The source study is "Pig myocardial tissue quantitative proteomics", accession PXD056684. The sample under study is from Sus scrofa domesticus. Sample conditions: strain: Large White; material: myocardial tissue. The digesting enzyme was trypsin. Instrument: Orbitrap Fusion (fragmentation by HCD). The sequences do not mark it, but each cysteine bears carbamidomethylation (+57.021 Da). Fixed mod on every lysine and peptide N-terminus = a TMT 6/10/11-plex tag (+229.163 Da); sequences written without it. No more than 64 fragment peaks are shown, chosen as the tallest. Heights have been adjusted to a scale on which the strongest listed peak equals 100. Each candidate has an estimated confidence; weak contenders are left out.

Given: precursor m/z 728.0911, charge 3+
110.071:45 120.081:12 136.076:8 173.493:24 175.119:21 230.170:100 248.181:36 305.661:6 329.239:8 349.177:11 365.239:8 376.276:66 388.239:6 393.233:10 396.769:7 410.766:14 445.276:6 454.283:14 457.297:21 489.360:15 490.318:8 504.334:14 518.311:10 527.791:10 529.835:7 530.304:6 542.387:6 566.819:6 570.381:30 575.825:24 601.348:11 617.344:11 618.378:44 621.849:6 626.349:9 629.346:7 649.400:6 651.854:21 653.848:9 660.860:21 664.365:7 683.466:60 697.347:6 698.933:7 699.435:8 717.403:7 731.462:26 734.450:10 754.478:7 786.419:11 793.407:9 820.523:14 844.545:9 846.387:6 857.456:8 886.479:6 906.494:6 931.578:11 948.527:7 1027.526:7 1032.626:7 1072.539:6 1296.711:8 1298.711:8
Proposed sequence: VQLLHSQN(deam)TSLINQK
Confidence: 0.95
Matched intensity: 62%
Bonds covered: 14 of 14
Neutral mass: 2181.251 Da
Order not shown by the fragments: none
Ion assignments:
110.071 45 imm(H)
120.081 12 n/a
136.076 8 n/a
173.493 24 n/a
175.119 21 n/a
230.170 100 tag ion
248.181 36 n/a
305.661 6 n/a
329.239 8 b1
349.177 11 n/a
365.239 8 n/a
376.276 66 y1
388.239 6 n/a
393.233 10 n/a
396.769 7 n/a
410.766 14 b5 2+
445.276 6 b6-H2O 2+
454.283 14 b6 2+
457.297 21 b2
489.360 15 n/a
490.318 8 n/a
504.334 14 y2
518.311 10 b7 2+
527.791 10 n/a
529.835 7 n/a
530.304 6 n/a
542.387 6 a3
566.819 6 b8-H2O 2+
570.381 30 b3
575.825 24 b8 2+
601.348 11 y3-NH3
617.344 11 b9-H2O 2+
618.378 44 y3
621.849 6 n/a
626.349 9 b9 2+
629.346 7 n/a
649.400 6 n/a
651.854 21 n/a
653.848 9 n/a
660.860 21 b10-H2O 2+
664.365 7 n/a
683.466 60 b4
697.347 6 n/a
698.933 7 n/a
699.435 8 n/a
717.403 7 b11-H2O 2+
731.462 26 y4
734.450 10 n/a
754.478 7 n/a
786.419 11 n/a
793.407 9 n/a
820.523 14 b5
844.545 9 y5
846.387 6 n/a
857.456 8 n/a
886.479 6 n/a
906.494 6 n/a
931.578 11 y6
948.527 7 n/a
1027.526 7 n/a
1032.626 7 y7
1072.539 6 n/a
1296.711 8 n/a
1298.711 8 n/a